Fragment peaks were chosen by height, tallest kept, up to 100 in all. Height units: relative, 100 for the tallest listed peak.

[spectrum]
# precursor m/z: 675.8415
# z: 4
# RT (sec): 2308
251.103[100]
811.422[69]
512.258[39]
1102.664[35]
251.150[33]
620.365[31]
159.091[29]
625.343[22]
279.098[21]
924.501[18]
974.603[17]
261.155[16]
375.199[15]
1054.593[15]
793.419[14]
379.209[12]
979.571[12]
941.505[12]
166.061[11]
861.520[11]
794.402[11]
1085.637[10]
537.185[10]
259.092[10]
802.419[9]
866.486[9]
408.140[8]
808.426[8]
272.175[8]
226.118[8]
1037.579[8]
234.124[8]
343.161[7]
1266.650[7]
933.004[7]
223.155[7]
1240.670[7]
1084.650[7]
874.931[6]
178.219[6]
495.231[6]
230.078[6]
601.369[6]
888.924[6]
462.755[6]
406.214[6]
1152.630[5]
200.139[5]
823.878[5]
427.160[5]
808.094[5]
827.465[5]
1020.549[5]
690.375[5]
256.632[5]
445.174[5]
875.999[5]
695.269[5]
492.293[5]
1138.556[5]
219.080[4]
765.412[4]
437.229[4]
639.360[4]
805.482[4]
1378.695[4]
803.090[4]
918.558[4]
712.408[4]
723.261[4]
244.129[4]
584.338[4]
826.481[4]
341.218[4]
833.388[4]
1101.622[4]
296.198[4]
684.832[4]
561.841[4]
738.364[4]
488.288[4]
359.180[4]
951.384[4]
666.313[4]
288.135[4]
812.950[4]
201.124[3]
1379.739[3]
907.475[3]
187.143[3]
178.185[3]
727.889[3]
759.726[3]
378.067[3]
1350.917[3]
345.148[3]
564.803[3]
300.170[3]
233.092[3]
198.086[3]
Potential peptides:
  DYEEWLDKNKLNN(+0.98)LIWIHNNK (tentative)
  DYEEWLDKNKLN(+0.98)NLIWIHNNK (doubtful)
The fragments leave the site open.
Protein's organism: Flavobacterium johnsoniae | Observed mass: 2699.337 Da
Assigned peaks for the leading candidate:
ion	m/z
immonium W	159.091
int(IH-CO)	223.155
int(NN(+0.98))	230.078
y2-NH3	244.129
a2	251.103
int(IH)	251.150
y4++	256.632
int(EE)	259.092
y2	261.155
int(WL-CO)	272.175
b2	279.098
int(WL)	300.170
int(LNN(+0.98))	343.161
y3	375.199
y6++	406.214
b3	408.140
int(EEW-H2O)	427.160
int(WIH)	437.229
int(EEW)	445.174
y7++	462.755
y4-NH3	495.231
y4	512.258
b4	537.185
y5	625.343
y11++	690.375
a5	695.269
b5	723.261
y6-NH3	794.402
y19+++	808.094
y19+++ M+1	808.426
y6	811.422
b13-NH3++	823.878
b14++	888.924
y7-NH3	907.475
y7	924.501
y15++	933.004
b7	951.384
y8	1037.579
y9	1152.630
y10	1266.650
y11	1379.739

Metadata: The sample was sourced from Flavobacterium johnsoniae UW101. The sample: strain: UW101; extract: SDS-PAGE gel bands, trypsin digest. Enzyme: trypsin. MS instrument: Orbitrap Fusion Lumos.